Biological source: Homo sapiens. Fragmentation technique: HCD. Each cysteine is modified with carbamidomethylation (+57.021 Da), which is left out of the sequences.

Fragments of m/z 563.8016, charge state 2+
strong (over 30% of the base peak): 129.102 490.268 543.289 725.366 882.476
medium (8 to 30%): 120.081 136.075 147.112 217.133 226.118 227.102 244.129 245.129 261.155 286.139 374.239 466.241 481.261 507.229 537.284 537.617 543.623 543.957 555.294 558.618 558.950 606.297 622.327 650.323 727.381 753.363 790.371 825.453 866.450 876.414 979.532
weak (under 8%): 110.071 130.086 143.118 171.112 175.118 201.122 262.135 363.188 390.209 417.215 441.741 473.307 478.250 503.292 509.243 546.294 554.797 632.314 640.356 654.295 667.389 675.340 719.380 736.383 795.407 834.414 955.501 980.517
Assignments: 110.071 imm. H, 120.081 imm. F, 129.102 y1-H2O, 130.086 y1-NH3, 147.112 y1, 217.133 a2, 244.129 y2-NH3, 245.129 b2, 261.155 y2, 374.239 y3, 441.741 y9²⁺, 473.307 y4, 481.261 y10-H2O²⁺, 490.268 y10²⁺, 507.229 int. PGGTGH, 554.797 p-H2O²⁺, 555.294 p-NH3²⁺, 654.295 b7, 667.389 y6, 725.366 a8, 753.363 b8, 825.453 y8, 866.450 b9, 882.476 y9, 979.532 y10
Candidate: FPGGTGHVINK
Match confidence: 0.99
Alternative assignments: none close
Modifications: none
Calculated mass: 1125.5931 Da
Mass error: -3.9 ppm
Backbone bonds with an ion: 8 of 10
From protein: Polypeptide N-acetylgalactosaminyltransferase 13 (GALNT13, Q8IUC8)
Residues: 353-363
Taxon: Homo sapiens
Measured neutral mass: 1125.589 Da
Residues whose order the peaks leave open: G4-T5, G6-H7